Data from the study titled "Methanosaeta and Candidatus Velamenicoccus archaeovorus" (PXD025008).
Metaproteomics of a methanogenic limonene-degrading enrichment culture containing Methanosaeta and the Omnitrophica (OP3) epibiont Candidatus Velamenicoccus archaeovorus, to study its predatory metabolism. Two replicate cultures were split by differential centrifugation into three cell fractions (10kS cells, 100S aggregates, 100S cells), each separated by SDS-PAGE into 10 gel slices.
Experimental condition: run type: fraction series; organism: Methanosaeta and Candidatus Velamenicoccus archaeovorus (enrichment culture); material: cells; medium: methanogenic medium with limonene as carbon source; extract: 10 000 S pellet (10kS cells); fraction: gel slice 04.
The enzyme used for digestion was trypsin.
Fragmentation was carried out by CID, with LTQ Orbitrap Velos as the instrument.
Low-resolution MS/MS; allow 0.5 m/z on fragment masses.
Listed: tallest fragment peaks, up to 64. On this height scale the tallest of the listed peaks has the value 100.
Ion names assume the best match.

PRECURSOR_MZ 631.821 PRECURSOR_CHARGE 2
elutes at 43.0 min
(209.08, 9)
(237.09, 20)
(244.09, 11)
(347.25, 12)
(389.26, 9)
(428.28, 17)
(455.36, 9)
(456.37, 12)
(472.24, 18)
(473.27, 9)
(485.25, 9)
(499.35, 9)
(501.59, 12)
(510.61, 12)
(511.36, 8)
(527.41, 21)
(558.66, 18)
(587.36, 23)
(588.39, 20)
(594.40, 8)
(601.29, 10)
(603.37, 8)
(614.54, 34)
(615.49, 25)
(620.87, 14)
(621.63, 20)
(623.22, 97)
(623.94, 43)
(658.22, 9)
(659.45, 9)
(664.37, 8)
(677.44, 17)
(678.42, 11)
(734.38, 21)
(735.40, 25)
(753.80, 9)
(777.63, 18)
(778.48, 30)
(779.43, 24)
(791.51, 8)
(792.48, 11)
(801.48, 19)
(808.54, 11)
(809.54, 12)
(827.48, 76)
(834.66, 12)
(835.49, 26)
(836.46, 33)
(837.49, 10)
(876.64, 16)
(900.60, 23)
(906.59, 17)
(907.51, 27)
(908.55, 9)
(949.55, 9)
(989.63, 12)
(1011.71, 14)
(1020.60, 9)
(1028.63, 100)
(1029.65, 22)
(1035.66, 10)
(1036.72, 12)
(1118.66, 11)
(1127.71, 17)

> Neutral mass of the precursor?
Evaluating 2 × (m/z − 1.00728) gives 1261.627 Da.

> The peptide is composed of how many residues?
The peptide has 12 residues.

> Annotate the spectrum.
472.24: y(4)
587.36: y(5) +D
734.38: y(6) +F
835.49: y(7) +T
906.59: y(8) +A
1118.66: y(10) +VI
244.09: b(3) +SGV
428.28: b(5) +IA
791.51: b(8) +TFD
623.22: precursor-H2O^2+

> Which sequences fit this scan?
SGVIATFDPARE
Confidence in the match: 0.99

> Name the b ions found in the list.
b3, b5 and b8.

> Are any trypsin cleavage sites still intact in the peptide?
It contains 1, located after R11.

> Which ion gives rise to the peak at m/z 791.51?
The peak at m/z 791.51 belongs to b(8), i.e. the first 8 residues (SGVIATFD), charge 1+.

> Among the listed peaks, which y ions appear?
y4, y5, y6, y7, y8 and y10.